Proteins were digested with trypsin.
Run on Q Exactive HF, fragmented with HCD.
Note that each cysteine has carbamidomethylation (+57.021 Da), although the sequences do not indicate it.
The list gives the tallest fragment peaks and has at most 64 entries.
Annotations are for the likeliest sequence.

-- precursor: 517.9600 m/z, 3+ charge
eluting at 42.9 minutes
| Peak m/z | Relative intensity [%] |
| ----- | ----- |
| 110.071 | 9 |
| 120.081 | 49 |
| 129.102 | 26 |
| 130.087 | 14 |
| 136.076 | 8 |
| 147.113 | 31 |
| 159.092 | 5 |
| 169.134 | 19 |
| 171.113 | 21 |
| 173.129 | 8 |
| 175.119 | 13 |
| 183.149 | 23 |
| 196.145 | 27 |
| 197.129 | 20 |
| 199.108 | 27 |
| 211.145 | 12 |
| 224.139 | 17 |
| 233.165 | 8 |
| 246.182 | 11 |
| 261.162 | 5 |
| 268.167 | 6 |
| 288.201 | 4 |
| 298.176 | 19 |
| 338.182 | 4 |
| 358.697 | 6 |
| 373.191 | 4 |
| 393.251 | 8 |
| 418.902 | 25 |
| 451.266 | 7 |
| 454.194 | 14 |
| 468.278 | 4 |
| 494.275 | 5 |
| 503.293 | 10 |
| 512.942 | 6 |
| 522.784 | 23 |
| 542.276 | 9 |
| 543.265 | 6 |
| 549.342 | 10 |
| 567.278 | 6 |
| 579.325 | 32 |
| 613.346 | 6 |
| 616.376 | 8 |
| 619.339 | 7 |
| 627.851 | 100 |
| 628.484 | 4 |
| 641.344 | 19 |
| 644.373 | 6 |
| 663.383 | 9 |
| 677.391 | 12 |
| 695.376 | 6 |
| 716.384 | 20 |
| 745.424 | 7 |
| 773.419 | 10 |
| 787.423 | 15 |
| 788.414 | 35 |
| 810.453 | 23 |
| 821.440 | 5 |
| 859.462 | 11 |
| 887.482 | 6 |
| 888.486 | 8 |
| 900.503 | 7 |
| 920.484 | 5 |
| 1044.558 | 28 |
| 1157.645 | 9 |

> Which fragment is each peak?
mz,ion
110.071,H immonium
136.076,Y immonium
169.134,internal PV-CO
171.113,a_2
175.119,y_1
183.149,internal PL-CO
197.129,internal PV
199.108,b_2
211.145,internal PL
268.167,internal PLG
298.176,b_3
338.182,y_2
358.697,y_5++
418.902,y_11+++
451.266,y_3
468.278,internal PLGSL
494.275,y_8++
522.784,y_9++
542.276,internal HQIY
579.325,y_4
619.339,y_11-NH3++
627.851,y_11++
677.391,y_12++
716.384,y_5
787.423,y_6
900.503,y_7
1044.558,y_9
1157.645,y_10

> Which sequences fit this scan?
TPVPLGSLAHQIYR
Posterior probability: 99%
Other possibilities: none found